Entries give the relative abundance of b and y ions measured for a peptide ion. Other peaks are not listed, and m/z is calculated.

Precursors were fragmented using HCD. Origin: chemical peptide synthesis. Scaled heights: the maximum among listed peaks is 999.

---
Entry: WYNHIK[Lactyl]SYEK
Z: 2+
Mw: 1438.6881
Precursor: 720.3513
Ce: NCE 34
mz: [1293.590, 1253.616, 1164.547, 1090.553, 1001.484, 976.510, 914.452, 839.451, 726.367, 714.336, 627.312, 601.252, 545.780, 526.251, 488.759, 464.193, 439.219, 350.150, 276.155, 147.113]
height: [141, 261, 80, 775, 183, 609, 234, 697, 999, 516, 205, 262, 284, 516, 247, 104, 260, 271, 325, 624]
ann: ["b9", "y9", "b8", "y8", "b7", "y7", "b6", "y6", "y5", "b5", "y9²⁺", "b4", "y8²⁺", "y4", "y7²⁺", "b3", "y3", "b2", "y2", "y1"]

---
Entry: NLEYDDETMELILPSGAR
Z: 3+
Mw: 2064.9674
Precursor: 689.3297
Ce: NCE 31
mz: [1466.635, 1353.552, 1316.688, 1240.467, 1187.645, 1111.425, 1086.598, 980.384, 955.557, 879.337, 826.515, 713.430, 635.267, 600.346, 543.802, 487.262, 390.210, 357.219, 357.177, 303.178, 300.677, 246.156, 244.135, 228.134, 175.119]
height: [5, 36, 11, 6, 11, 6, 26, 89, 126, 49, 82, 302, 54, 560, 17, 999, 62, 14, 96, 58, 25, 7, 177, 212, 169]
ann: ["b12", "b11", "y12", "b10", "y11", "b9", "y10", "b8", "y9", "b7", "y8", "y7", "b5", "y6", "y10²⁺", "y5", "y4", "y7²⁺", "b3", "y3", "y6²⁺", "y2", "y5²⁺", "b2", "y1"]

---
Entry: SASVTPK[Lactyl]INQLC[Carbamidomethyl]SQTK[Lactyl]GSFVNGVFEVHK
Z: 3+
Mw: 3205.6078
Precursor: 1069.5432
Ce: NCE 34
mz: [1835.929, 1620.838, 1519.790, 1348.173, 1319.674, 1175.621, 1028.552, 929.484, 815.441, 758.420, 659.351, 446.225, 383.240, 345.177, 284.172, 246.108, 159.076, 147.113]
height: [166, 201, 346, 999, 999, 296, 419, 736, 399, 173, 442, 373, 221, 141, 438, 680, 542, 256]
ann: ["y16", "y14", "y13", "b24²⁺", "y12", "y10", "y9", "y8", "y7", "y6", "y5", "b5", "y3", "b4", "y2", "b3", "b2", "y1"]

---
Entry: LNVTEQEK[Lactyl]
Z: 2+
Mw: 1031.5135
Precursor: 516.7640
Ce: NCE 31
mz: [919.437, 814.394, 805.394, 706.325, 605.278, 476.235, 428.250, 353.666, 348.177, 327.203, 228.134, 219.134]
height: [315, 11, 645, 614, 267, 61, 44, 8, 77, 71, 999, 62]
ann: ["y7", "b7", "y6", "y5", "y4", "y3", "b4", "y5²⁺", "y2", "b3", "b2", "y1"]

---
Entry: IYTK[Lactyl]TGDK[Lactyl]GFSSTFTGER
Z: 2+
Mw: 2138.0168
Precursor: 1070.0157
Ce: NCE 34
mz: [1561.713, 1460.665, 1403.644, 1288.617, 1088.501, 1031.479, 884.411, 797.379, 710.347, 609.299, 462.231, 361.183, 304.162, 277.155, 175.119]
height: [666, 836, 151, 726, 999, 306, 515, 246, 117, 157, 168, 265, 73, 264, 837]
ann: ["y14", "y13", "y12", "y11", "y10", "y9", "y8", "y7", "y6", "y5", "y4", "y3", "y2", "b2", "y1"]

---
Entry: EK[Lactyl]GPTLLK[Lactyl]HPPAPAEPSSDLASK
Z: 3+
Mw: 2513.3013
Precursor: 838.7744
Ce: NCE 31
mz: [1807.959, 1503.744, 1413.774, 1366.685, 1269.632, 1172.579, 1148.631, 1101.542, 1093.079, 1064.568, 1016.042, 1011.572, 991.515, 965.518, 933.452, 908.976, 811.456, 804.410, 755.917, 752.376, 698.372, 683.846, 635.320, 620.325, 586.793, 551.275, 533.293, 467.230, 418.266, 402.709, 387.187, 330.166, 305.182, 234.145, 147.113]
height: [6, 120, 9, 731, 85, 35, 18, 558, 539, 90, 157, 110, 113, 223, 77, 26, 62, 886, 97, 447, 135, 999, 77, 57, 24, 170, 35, 18, 211, 47, 452, 748, 226, 511, 279]
ann: ["b16", "y15", "b12", "y14", "y13", "y12", "b9", "y11", "y21²⁺", "y20²⁺", "y19²⁺", "b8", "b18²⁺", "y18²⁺", "y9", "y17²⁺", "b7", "y8", "b13²⁺", "y15²⁺", "b6", "y14²⁺", "y13²⁺", "y6", "y12²⁺", "y11²⁺", "y5", "y9²⁺", "y4", "y8²⁺", "b3", "b2", "y3", "y2", "y1"]

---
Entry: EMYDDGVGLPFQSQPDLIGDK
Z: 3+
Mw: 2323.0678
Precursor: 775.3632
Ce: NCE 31
mz: [1344.679, 1247.627, 1100.558, 980.403, 972.500, 885.468, 867.319, 807.430, 757.409, 729.385, 672.843, 660.356, 550.783, 432.245, 424.154, 379.208, 319.161, 262.140, 261.090, 147.113]
height: [111, 125, 93, 85, 426, 46, 72, 39, 999, 134, 203, 214, 21, 158, 34, 127, 239, 764, 339, 638]
ann: ["y12", "y11", "y10", "b9", "y9", "y8", "b8", "y15²⁺", "y7", "y13²⁺", "y12²⁺", "y6", "y10²⁺", "y4", "b3", "y7²⁺", "y3", "y2", "b2", "y1"]

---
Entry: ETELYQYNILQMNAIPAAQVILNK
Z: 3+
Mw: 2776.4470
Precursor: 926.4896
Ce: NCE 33
mz: [1209.664, 1154.536, 1066.662, 1041.452, 953.578, 926.030, 785.488, 764.346, 714.451, 636.288, 586.392, 487.324, 477.293, 473.224, 374.240, 360.140, 261.156, 244.166, 231.098, 147.113]
height: [190, 168, 77, 55, 999, 311, 87, 62, 41, 84, 55, 86, 150, 49, 31, 133, 106, 110, 977, 307]
ann: ["y21²⁺", "b9", "y10", "b8", "y9", "y17²⁺", "y7", "b6", "y6", "b5", "y5", "y4", "y9²⁺", "b4", "y3", "b3", "y2", "y4²⁺", "b2", "y1"]

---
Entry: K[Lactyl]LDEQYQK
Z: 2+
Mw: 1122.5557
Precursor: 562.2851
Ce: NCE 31
mz: [923.447, 849.399, 810.363, 695.336, 686.336, 566.293, 558.277, 438.235, 429.234, 425.203, 343.671, 314.207, 275.171, 147.113]
height: [399, 58, 999, 211, 85, 137, 30, 184, 198, 4, 4, 194, 185, 468]
ann: ["y7", "b6", "y6", "y5", "b5", "y4", "b4", "y3", "b3", "b6²⁺", "b5²⁺", "b2", "y2", "y1"]

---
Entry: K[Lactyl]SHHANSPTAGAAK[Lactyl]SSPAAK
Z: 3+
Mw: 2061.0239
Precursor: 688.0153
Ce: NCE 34
mz: [1302.619, 1231.581, 1160.544, 1131.600, 1103.523, 1030.553, 959.516, 902.494, 834.385, 831.457, 760.420, 747.353, 651.813, 633.310, 616.294, 614.830, 580.776, 562.273, 560.304, 552.265, 516.747, 473.272, 466.223, 425.214, 417.696, 416.232, 386.240, 380.714, 374.180, 289.187, 288.155, 218.150, 147.113]
height: [141, 89, 77, 133, 75, 443, 999, 284, 775, 730, 683, 350, 72, 213, 126, 156, 596, 155, 982, 189, 292, 344, 238, 93, 500, 93, 874, 140, 167, 70, 122, 198, 105]
ann: ["b13", "b12", "b11", "y12", "b10", "y11", "y10", "y9", "b7", "y8", "y7", "b6", "b13²⁺", "b5", "b12²⁺", "y13²⁺", "b11²⁺", "b4", "y6", "b10²⁺", "b9²⁺", "y5", "b8²⁺", "b3", "b7²⁺", "y8²⁺", "y4", "y7²⁺", "b6²⁺", "y3", "b2", "y2", "y1"]

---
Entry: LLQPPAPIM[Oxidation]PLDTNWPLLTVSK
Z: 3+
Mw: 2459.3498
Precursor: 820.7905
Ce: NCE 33
mz: [1483.816, 1273.679, 1158.652, 1057.604, 1053.569, 977.549, 943.561, 830.513, 757.482, 660.429, 620.377, 547.345, 434.261, 379.245, 355.234, 333.213, 234.145, 227.175, 147.113]
height: [281, 272, 178, 135, 154, 84, 172, 155, 999, 75, 225, 184, 321, 78, 209, 159, 298, 438, 292]
ann: ["y13", "y11", "y10", "y9", "y19²⁺", "b9", "y8", "b8", "y7", "y6", "b6", "y5", "y4", "y7²⁺", "b3", "y3", "y2", "b2", "y1"]

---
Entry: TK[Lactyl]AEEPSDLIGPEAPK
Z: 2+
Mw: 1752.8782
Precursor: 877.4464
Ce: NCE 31
mz: [1452.722, 1381.685, 1252.642, 1123.599, 1043.489, 1026.547, 939.515, 930.405, 815.378, 728.346, 711.404, 691.346, 631.293, 598.320, 562.303, 502.251, 373.208, 315.203, 302.171, 244.166, 147.113]
height: [258, 116, 125, 702, 19, 41, 131, 27, 16, 7, 72, 6, 90, 388, 14, 120, 505, 27, 835, 999, 107]
ann: ["y14", "y13", "y12", "y11", "b9", "y10", "y9", "b8", "b7", "b6", "y7", "y13²⁺", "b5", "y6", "y11²⁺", "b4", "b3", "y3", "b2", "y2", "y1"]

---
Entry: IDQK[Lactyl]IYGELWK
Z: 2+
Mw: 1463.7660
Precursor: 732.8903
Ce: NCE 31
mz: [1351.689, 1318.668, 1236.662, 1132.589, 1108.604, 1019.504, 908.488, 890.462, 833.440, 795.404, 676.348, 670.377, 659.838, 632.340, 618.835, 575.319, 557.293, 554.805, 510.256, 454.747, 446.276, 398.205, 357.177, 333.192, 229.118, 147.113]
height: [143, 8, 30, 5, 416, 44, 843, 22, 4, 999, 13, 105, 23, 514, 21, 119, 472, 55, 9, 37, 295, 3, 283, 689, 317, 354]
ann: ["y10", "b10", "y9", "b9", "y8", "b8", "y7", "b7", "b6", "y6", "y10²⁺", "b5", "b10²⁺", "y5", "y9²⁺", "y4", "b4", "y8²⁺", "b8²⁺", "y7²⁺", "y3", "y6²⁺", "b3", "y2", "b2", "y1"]

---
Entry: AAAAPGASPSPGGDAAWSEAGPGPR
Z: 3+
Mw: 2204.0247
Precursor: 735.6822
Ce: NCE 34
mz: [1608.740, 1511.687, 1424.655, 1327.603, 1270.581, 1249.581, 1213.560, 1178.544, 1107.506, 1098.533, 1027.496, 992.480, 960.945, 956.458, 848.390, 804.874, 781.384, 770.379, 756.347, 712.831, 683.347, 597.299, 554.305, 510.267, 483.267, 478.733, 439.230, 426.246, 382.208, 329.193, 285.156, 272.172, 214.119, 213.627, 175.119, 143.081]
height: [37, 30, 111, 43, 31, 122, 36, 56, 65, 95, 228, 16, 85, 680, 27, 32, 76, 999, 22, 148, 338, 86, 450, 123, 408, 17, 66, 208, 31, 13, 186, 39, 592, 13, 132, 173]
ann: ["y17", "y16", "y15", "y14", "y13", "b16", "y12", "b15", "b14", "y11", "y10", "b13", "y21²⁺", "y9", "y18²⁺", "y17²⁺", "b10", "y8", "y16²⁺", "y15²⁺", "y7", "b8", "y6", "b7", "y5", "y9²⁺", "b6", "y4", "b5", "y3", "b4", "y2", "b3", "y4²⁺", "y1", "b2"]